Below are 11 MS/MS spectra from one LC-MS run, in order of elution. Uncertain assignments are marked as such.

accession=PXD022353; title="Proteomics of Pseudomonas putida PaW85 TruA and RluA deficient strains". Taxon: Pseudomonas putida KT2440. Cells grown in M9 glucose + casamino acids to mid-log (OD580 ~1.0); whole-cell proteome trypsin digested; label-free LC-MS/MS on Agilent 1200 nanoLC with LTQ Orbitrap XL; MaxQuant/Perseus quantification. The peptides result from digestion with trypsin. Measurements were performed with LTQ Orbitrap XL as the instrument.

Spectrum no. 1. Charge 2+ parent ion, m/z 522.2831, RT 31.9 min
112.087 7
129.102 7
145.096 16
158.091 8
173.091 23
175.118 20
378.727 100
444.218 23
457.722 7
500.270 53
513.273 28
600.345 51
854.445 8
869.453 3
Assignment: TADRPLASGR (prob. 85%)
Theoretical neutral mass: 1042.5520 Da; Mass error: -0.3 ppm; Explained intensity: 81%; From protein: 4-hydroxybenzoate octaprenyltransferase (ubiA, Q88C65); Precursor neutral mass: 1042.552 Da; Residues whose order the peaks leave open: T1-A2, P5-G9
Assignments:
mz,ion
112.087,Imm-R-NH3
145.096,a(2)
158.091,y(1)-NH3
173.091,b(2)
175.118,y(1)
378.727,y(7)++
444.218,b(4)
513.273,precursor-H2O++
600.345,y(6)
854.445,y(8)-NH3
869.453,b(9)

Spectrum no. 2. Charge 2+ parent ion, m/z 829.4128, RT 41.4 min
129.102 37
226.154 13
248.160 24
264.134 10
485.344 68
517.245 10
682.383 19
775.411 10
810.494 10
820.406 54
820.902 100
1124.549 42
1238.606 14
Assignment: no reliable match
Precursor neutral mass: 1656.811 Da

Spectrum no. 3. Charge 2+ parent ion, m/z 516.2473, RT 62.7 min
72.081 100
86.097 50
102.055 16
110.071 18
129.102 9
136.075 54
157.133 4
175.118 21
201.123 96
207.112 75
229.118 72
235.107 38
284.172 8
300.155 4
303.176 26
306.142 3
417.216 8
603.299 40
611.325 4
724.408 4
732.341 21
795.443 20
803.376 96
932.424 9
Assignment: VEAEWNQR (prob. 99%)
Theoretical neutral mass: 1030.4832 Da; Mass error: -3.1 ppm; Explained intensity: 64%; From protein: Transketolase (tktA, Q88D62); Precursor neutral mass: 1030.480 Da; Residues whose order the peaks leave open: none
Assignments:
mz,ion
72.081,Imm-V
102.055,Imm-E
175.118,y(1)
201.123,a(2)
229.118,b(2)
300.155,b(3)
303.176,y(2)
417.216,y(3)
603.299,y(4)
732.341,y(5)
803.376,y(6)
932.424,y(7)

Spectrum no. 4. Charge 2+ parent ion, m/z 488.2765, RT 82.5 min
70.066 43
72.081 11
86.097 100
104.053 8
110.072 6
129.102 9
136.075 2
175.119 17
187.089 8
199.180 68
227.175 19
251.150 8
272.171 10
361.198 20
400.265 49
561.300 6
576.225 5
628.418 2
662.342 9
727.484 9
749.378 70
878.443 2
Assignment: LLSTGSLER (prob. 85%)
Theoretical neutral mass: 974.5397 Da; Mass error: -1.2 ppm; Explained intensity: 60%; From protein: Chemotaxis protein CheA (PP_1492, Q88MS6); Precursor neutral mass: 974.538 Da; Residues whose order the peaks leave open: G5-E8
Assignments:
mz,ion
86.097,Imm-L/I
175.119,y(1)
199.180,a(2)
227.175,b(2)
561.300,y(5)
662.342,y(6)
749.378,y(7)

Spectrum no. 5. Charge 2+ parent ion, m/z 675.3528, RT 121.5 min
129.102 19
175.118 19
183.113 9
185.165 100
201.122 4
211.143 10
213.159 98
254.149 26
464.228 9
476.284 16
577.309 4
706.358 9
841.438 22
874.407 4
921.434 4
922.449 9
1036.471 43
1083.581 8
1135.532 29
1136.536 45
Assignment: unassigned
Precursor neutral mass: 1348.691 Da

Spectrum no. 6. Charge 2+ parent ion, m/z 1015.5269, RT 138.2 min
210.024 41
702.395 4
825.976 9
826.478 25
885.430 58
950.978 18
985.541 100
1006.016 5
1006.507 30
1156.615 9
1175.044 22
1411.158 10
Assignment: not identified
Precursor neutral mass: 2029.039 Da

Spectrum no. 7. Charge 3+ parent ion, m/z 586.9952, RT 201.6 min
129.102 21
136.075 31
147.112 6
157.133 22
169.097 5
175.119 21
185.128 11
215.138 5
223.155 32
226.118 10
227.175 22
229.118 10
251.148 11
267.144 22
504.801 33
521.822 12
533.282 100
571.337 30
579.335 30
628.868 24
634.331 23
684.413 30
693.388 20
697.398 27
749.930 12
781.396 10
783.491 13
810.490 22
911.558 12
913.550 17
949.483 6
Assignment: AIVYHLLPAFTPFNR (prob. 99%)
Theoretical neutral mass: 1757.9617 Da; Mass error: +1.2 ppm; Explained intensity: 56%; From protein: Site-specific recombinase, phage integrase family (PP_1962, Q88LH0); Precursor neutral mass: 1757.964 Da; Residues whose order the peaks leave open: A1-I2, V3-L6, P8-A9, P12-N14
Assignments:
mz,ion
136.075,Imm-Y
157.133,a(2)
169.097,internal-PA
175.119,y(1)
185.128,b(2)
223.155,internal-HL-CO
227.175,internal-LL
251.148,internal-HL
267.144,y(4)++
533.282,y(4)
634.331,y(5)
697.398,b(6)
781.396,y(6)
810.490,b(7)
949.483,y(8)

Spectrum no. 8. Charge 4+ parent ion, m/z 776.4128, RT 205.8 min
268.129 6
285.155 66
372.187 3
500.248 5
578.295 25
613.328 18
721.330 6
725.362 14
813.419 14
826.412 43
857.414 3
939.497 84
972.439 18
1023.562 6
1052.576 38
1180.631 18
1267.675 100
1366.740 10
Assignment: no confident match
Precursor neutral mass: 3101.622 Da

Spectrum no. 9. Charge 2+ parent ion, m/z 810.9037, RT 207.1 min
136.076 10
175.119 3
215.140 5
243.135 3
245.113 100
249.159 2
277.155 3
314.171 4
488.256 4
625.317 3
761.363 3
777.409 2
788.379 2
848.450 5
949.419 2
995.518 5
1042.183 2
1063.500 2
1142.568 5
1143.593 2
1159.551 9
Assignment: ETVAELYAGESLLPE (prob. 60%)
Precursor neutral mass: 1619.793 Da
Assignments:
mz,ion
136.076,Imm-Y
215.140,internal-EL-CO
243.135,internal-EL
245.113,y(2)
249.159,internal-LY-CO
277.155,internal-LY
314.171,internal-AEL
625.317,b(6)-H2O
788.379,b(7)-H2O
1063.500,b(10)

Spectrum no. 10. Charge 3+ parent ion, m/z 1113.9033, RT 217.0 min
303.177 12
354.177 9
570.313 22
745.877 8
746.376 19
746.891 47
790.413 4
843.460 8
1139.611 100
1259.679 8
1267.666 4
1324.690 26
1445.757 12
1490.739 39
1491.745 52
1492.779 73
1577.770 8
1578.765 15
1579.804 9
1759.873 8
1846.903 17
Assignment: not identified
Precursor neutral mass: 3338.688 Da

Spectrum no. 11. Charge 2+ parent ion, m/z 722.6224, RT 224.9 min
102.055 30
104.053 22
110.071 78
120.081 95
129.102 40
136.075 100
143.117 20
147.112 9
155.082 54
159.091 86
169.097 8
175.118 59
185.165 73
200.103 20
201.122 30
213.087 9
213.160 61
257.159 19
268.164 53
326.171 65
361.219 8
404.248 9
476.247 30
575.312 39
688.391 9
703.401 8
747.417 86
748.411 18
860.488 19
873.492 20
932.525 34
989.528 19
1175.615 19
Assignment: unidentified
Precursor neutral mass: 1443.230 Da